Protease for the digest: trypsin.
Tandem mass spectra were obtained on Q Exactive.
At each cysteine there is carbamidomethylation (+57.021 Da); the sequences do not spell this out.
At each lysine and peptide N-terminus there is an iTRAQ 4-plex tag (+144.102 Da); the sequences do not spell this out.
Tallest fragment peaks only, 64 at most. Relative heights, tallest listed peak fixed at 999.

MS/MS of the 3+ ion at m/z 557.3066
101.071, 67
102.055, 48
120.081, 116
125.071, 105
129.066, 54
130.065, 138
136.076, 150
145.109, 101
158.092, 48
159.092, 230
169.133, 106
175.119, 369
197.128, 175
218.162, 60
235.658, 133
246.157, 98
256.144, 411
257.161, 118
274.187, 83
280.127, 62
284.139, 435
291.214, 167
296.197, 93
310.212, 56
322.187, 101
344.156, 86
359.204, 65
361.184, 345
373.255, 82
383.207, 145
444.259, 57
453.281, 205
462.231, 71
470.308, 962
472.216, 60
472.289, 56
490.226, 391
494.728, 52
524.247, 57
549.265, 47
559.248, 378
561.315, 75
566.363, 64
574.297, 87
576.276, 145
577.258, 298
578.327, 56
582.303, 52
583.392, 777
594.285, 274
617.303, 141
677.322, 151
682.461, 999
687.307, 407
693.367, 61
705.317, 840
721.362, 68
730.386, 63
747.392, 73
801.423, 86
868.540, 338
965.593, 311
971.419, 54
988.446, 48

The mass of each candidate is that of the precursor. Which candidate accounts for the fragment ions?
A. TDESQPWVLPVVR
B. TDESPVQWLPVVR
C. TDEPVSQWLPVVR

Answer: A (TDESQPWVLPVVR).

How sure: almost certain
Peak annotations: 175.12 -> y1 +R | 274.19 -> y2 +V | 373.26 -> y3 +V | 470.31 -> y4 +P | 235.66 -> y4 2+ | 583.39 -> y5 +L | 682.46 -> y6 +V | 868.54 -> y7 +W | 965.59 -> y8 +P | 246.16 -> b1 +T | 361.18 -> b2 +D | 490.23 -> b3 +E | 577.26 -> b4 +S | 705.32 -> b5 +Q | 988.45 -> b7 +PW | 158.09 -> y1-NH3 | 257.16 -> y2-NH3 | 453.28 -> y4-NH3 | 566.36 -> y5-NH3 | 472.22 -> b3-H2O | 559.25 -> b4-H2O | 687.31 -> b5-H2O | 971.42 -> b7-NH3 | 218.16 -> a1 | 462.23 -> a3 | 549.27 -> a4 | 677.32 -> a5 | 169.13 -> int. PV-CO | 197.13 -> int. PV | 256.14 -> int. PW-CO | 284.14 -> int. PW | 296.20 -> int. PVV | 310.21 -> int. VLP | 383.21 -> int. PWV | 101.07 -> immonium Q | 102.06 -> immonium E | 159.09 -> immonium W | 145.11 -> whole tag